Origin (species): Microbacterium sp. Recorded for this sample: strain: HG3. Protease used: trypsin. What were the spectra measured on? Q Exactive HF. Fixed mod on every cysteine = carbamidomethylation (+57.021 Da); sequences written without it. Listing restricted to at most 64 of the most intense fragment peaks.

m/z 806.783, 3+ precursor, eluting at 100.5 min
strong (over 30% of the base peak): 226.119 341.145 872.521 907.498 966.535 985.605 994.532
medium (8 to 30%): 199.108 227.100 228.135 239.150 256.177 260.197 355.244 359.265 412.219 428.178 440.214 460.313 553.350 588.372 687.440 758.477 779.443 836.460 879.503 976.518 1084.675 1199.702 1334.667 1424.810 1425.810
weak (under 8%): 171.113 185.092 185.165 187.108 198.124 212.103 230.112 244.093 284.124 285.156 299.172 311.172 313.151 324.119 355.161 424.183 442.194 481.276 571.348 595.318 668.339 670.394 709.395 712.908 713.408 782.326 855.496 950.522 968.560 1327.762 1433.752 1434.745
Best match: VRVPTPEGASPQDVLNAVQTVLK, confident
Intensity explained: 91%
Precursor neutral mass: 2417.327 Da
Fragment ions: 260.197: y2 +LK; 359.265: y3 +V; 460.313: y4 +T; 588.372: y5 +Q; 687.440: y6 +V; 758.477: y7 +A; 872.521: y8 +N; 985.605: y9 +L; 1084.675: y10 +V; 1199.702: y11 +D; 1327.762: y12 +Q; 1424.810: y13 +P; 712.908: y13²⁺; 256.177: b2 +VR; 355.244: b3 +V; 553.350: b5 +PT; 779.443: b7 +PE; 836.460: b8 +G; 907.498: b9 +A; 994.532: b10 +S; 1334.667: b13 +PQD; 1433.752: b14 +V; 571.348: y5-NH3; 855.496: y8-NH3; 239.150: b2-NH3; 976.518: b10-H2O; 879.503: a9; 966.535: a10; 171.113: AV internal; 185.092: SP internal; 198.124: PQ-CO internal; 199.108: PT internal; 212.103: QT-H2O internal; 226.119: PQ internal; 227.100: PE internal; 228.135: LN internal; 230.112: QT internal; 244.093: QD internal; 284.124: PEG internal; 285.156: NAV internal; 299.172: LNA internal; 313.151: SPQ internal; 341.145: PQD internal; 355.161: PEGA internal; 428.178: SPQD internal; 440.214: PQDV internal; 442.194: PEGAS internal; 713.408: y13²⁺ iso1; 1425.810: y13 iso1; 1434.745: b14 iso1